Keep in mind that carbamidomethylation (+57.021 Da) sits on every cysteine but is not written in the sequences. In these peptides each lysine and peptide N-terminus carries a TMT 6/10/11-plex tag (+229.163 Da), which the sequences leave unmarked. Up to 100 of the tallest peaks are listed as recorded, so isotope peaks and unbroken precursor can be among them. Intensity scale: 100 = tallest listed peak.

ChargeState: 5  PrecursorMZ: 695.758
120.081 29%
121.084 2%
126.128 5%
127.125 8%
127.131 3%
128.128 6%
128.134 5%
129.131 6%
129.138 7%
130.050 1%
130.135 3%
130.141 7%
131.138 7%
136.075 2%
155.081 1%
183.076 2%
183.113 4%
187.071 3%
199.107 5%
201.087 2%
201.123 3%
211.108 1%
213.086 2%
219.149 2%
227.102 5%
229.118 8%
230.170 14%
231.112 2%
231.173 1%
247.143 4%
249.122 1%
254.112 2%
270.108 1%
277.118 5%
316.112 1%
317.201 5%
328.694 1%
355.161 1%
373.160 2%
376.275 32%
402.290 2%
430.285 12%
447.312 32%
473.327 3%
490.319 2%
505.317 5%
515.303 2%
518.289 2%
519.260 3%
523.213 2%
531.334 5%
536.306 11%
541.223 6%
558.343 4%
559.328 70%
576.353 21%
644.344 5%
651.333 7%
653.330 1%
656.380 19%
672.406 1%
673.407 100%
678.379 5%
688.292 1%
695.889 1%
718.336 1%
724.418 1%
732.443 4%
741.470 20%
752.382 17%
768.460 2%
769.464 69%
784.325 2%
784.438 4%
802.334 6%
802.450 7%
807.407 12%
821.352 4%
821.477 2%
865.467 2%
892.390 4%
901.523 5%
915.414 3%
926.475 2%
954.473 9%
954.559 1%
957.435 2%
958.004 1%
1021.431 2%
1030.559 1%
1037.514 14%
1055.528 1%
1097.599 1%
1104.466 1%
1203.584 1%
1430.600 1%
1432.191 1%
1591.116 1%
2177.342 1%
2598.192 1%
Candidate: SLEPLPSSGPDFGGLGEEAEFVEVEPEAK - 0.90
Calculated monoisotopic mass: 3473.7496 Da; Backbone bonds with an ion: 13 of 28; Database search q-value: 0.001; Species: Homo sapiens; Order not fixed by the main ion series: P6-G9, P10-V22
Peak labels:
- 376.275: y1+
- 447.312: y2+
- 576.353: y3+
- 673.407: y4+
- 802.450: y5+
- 901.523: y6+
- 1030.559: y7+
- 317.201: b1+
- 430.285: b2+
- 559.328: b3+
- 656.380: b4+
- 769.464: b5+
- 1097.599: b9+
- 558.343: y3-H2O+
- 328.694: y4-NH3++
- 784.438: y5-H2O+
- 402.290: a2+
- 531.334: a3+
- 741.470: a5+
- 155.081: internal GP
- 183.076: internal EA-H2O
- 187.071: internal GE
- 199.107: internal EP-CO
- 201.087: internal EA
- 201.123: internal VE-CO
- 211.108: internal VE-H2O
- 213.086: internal PD
- 219.149: internal FV-CO
- 227.102: internal EP
- 229.118: internal VE
- 247.143: internal FV
- 249.122: internal EF-CO
- 270.108: internal GPD
- 277.118: internal EF
- 316.112: internal GEE
- 541.223: internal PSSGPD
- 120.081: F immonium
- 230.170: whole tag
- 126.128: tag reporter
- 127.125: tag reporter
- 127.131: tag reporter
- 128.128: tag reporter
- 128.134: tag reporter
- 129.131: tag reporter
- 129.138: tag reporter
- 130.135: tag reporter
- 130.141: tag reporter
- 131.138: tag reporter
- 121.084: F immonium isotope
- 231.173: whole tag isotope

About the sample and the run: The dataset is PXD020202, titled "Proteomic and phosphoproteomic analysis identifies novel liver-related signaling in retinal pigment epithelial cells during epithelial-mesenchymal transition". The specimen is from Homo sapiens. Experimental condition: strain: hiPSC-derived retinal pigment epithelium (from IMR-90 fibroblast iPSCs); material: cells. The protease used was trypsin. The measurements were made on Q Exactive. The peak lists were processed by MaxQuant, which moves fragments of known charge to their 1+ m/z.